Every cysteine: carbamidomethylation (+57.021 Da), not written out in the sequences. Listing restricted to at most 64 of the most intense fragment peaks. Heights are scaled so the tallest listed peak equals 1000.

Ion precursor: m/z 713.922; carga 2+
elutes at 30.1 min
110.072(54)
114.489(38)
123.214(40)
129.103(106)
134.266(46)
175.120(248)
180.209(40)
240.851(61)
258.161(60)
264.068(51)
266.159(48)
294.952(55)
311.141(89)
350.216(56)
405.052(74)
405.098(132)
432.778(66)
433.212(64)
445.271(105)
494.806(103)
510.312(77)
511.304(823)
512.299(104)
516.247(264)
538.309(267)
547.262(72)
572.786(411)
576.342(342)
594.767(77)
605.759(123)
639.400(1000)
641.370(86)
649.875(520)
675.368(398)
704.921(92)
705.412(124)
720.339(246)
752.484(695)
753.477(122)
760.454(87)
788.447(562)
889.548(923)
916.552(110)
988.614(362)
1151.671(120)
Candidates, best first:
1. KFYVHIKPAPAR, probability 99%
Chemical formula: C69H107N19O14; Theoretical neutral mass: 1425.8245 Da; Measured neutral mass: 1425.829 Da; Order not shown by the fragments: P8-A11
Interpreted peaks:
mz,ion
110.072,immonium H
175.120,y1
258.161,b2-18
311.141,int(FY)
445.271,y8^2
494.806,y9^2
510.312,a4
511.304,y5
538.309,b4
576.342,y10^2
639.400,y6
641.370,y11-17^2
649.875,y11^2
675.368,b5
704.921,prec-18^2
705.412,prec-17^2
752.484,y7
760.454,a6
788.447,b6
889.548,y8
916.552,b7
988.614,y9
1151.671,y10

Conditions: The sample material stems from Homo sapiens. Peptides were produced with trypsin as the protease. The peptide ions were fragmented by HCD.